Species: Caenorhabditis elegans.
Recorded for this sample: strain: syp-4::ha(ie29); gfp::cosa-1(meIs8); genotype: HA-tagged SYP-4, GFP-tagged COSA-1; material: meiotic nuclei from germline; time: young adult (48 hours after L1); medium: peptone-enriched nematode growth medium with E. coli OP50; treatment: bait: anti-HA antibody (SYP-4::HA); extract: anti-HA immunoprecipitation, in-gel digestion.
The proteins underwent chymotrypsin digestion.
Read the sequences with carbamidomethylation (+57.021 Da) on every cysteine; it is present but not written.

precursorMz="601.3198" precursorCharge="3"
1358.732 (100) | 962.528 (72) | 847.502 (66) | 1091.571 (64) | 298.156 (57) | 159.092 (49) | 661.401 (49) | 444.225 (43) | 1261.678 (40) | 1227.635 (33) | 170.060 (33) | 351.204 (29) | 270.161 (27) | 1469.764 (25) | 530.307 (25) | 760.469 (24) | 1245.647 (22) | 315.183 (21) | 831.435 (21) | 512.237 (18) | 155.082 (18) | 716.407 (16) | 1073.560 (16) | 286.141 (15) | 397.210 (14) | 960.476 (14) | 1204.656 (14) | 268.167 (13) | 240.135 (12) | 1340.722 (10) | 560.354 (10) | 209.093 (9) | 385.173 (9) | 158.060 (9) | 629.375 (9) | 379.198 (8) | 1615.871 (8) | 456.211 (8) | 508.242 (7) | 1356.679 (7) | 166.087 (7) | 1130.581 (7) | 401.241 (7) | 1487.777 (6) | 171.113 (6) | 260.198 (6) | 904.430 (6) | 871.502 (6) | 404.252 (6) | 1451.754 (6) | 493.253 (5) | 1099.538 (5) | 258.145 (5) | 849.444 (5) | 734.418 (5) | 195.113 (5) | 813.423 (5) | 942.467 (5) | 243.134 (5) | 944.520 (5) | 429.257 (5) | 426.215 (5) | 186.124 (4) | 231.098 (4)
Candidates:
#1 WKEPGLEDSVTRSGKL	confident
Formula: C79H128N22O26; Theoretical neutral mass: 1800.9370 Da; Explained intensity: 68%; Bond coverage: 13 of 15; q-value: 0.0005; Protein match: Complex I-B14.7 (nduf-11, Q17512); Location: 35-50; Neutral mass: 1800.938 Da; Stretches of unproven order: S13-G14, K15-L16
Ion assignments:
1358.732 (100) <y13> | 962.528 (72) <y9> | 847.502 (66) <y8> | 1091.571 (64) <y10> | 298.156 (57) <b2-NH3> | 159.092 (49) <Imm-W> | 661.401 (49) <y6> | 444.225 (43) <b3> | 1261.678 (40) <y12> | 1227.635 (33) <unassigned> | 170.060 (33) <unassigned> | 351.204 (29) <unassigned> | 270.161 (27) <unassigned> | 1469.764 (25) <y14-H2O> | 530.307 (25) <unassigned> | 760.469 (24) <y7> | 1245.647 (22) <unassigned> | 315.183 (21) <b2> | 831.435 (21) <unassigned> | 512.237 (18) <int. PGLED> | 155.082 (18) <int. PG> | 716.407 (16) <unassigned> | 1073.560 (16) <y10-H2O> | 286.141 (15) <unassigned> | 397.210 (14) <int. EPGL> | 960.476 (14) <unassigned> | 1204.656 (14) <y11> | 268.167 (13) <int. PGL> | 240.135 (12) <int. KE-H2O> | 1340.722 (10) <y13-H2O> | 560.354 (10) <y5> | 209.093 (9) <unassigned> | 385.173 (9) <unassigned> | 158.060 (9) <unassigned> | 629.375 (9) <unassigned> | 379.198 (8) <unassigned> | 1615.871 (8) <y15> | 456.211 (8) <unassigned> | 508.242 (7) <unassigned> | 1356.679 (7) <unassigned> | 166.087 (7) <unassigned> | 1130.581 (7) <unassigned> | 401.241 (7) <unassigned> | 1487.777 (6) <y14> | 171.113 (6) <int. GL> | 260.198 (6) <y2> | 904.430 (6) <unassigned> | 871.502 (6) <unassigned> | 404.252 (6) <y4> | 1451.754 (6) <unassigned> | 493.253 (5) <unassigned> | 1099.538 (5) <unassigned> | 258.145 (5) <int. KE> | 849.444 (5) <unassigned> | 734.418 (5) <unassigned> | 195.113 (5) <unassigned> | 813.423 (5) <unassigned> | 942.467 (5) <unassigned> | 243.134 (5) <int. LE> | 944.520 (5) <y9-H2O> | 429.257 (5) <int. RSGK> | 426.215 (5) <b3-H2O> | 186.124 (4) <int. GK> | 231.098 (4) <unassigned>